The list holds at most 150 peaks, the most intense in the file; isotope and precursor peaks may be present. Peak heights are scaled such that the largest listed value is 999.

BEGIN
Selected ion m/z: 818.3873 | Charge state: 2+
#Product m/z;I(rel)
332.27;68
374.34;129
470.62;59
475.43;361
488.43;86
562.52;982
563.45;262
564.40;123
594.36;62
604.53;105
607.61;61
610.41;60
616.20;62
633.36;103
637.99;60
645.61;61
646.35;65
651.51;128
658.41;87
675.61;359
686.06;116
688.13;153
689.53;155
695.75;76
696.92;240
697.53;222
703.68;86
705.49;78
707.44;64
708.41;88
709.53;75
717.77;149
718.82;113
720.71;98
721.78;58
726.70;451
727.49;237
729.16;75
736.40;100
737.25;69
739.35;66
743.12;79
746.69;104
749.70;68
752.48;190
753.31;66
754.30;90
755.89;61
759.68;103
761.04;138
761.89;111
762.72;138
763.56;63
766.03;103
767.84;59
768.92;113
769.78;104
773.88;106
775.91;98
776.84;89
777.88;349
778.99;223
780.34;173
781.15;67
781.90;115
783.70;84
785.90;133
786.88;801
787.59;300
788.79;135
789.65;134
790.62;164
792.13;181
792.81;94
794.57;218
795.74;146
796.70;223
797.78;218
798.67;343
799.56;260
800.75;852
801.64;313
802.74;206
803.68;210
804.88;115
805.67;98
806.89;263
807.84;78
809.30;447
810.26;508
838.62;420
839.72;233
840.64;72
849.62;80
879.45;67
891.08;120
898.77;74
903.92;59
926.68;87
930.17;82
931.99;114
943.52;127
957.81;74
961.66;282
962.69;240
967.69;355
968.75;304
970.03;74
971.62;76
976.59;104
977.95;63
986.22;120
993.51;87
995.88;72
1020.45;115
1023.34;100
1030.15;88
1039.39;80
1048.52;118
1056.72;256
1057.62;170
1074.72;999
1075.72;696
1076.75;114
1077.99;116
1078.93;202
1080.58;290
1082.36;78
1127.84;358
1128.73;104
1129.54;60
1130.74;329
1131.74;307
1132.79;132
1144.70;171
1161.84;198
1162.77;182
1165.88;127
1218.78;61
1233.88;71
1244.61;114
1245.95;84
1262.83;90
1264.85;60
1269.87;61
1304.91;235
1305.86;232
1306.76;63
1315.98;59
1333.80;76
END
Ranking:
  AIM[Oxidation]SSYEYISTAQR 0.99
Modified residues: oxidation on M3
Calculated monoisotopic mass: 1634.7610 Da
Matched intensity: 31%
Backbone bonds with an ion: 10 of 13
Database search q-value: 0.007
Measured neutral mass: 1634.760 Da
Cleavage: one end was not made by the enzyme
Residues the ladder does not order: A1-I2, Q13-R14
Ions assigned:
374.34  y3
475.43  y4
562.52  y5
675.61  y6
838.62  y7
967.69  y8
1130.74  y9
1304.91  y11
726.70  y12^2
332.27  b3
798.67  b7
961.66  b8
1074.72  b9
1262.83  b11
1333.80  b12
488.43  b5-H2O
651.51  b6-H2O
1056.72  b9-H2O
809.30  p-H2O^2
563.45  y5 isotope
839.72  y7 isotope
1057.62  b9-H2O isotope
1075.72  b9 isotope
1305.86  y11 isotope

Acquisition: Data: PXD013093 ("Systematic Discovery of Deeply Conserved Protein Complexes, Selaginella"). The origin of the sample is Selaginella moellendorffii. Digestion: trypsin. The mass spectrometer used for acquisition was Orbitrap Fusion Lumos. MS2 resolution: low (0.5 m/z tolerance).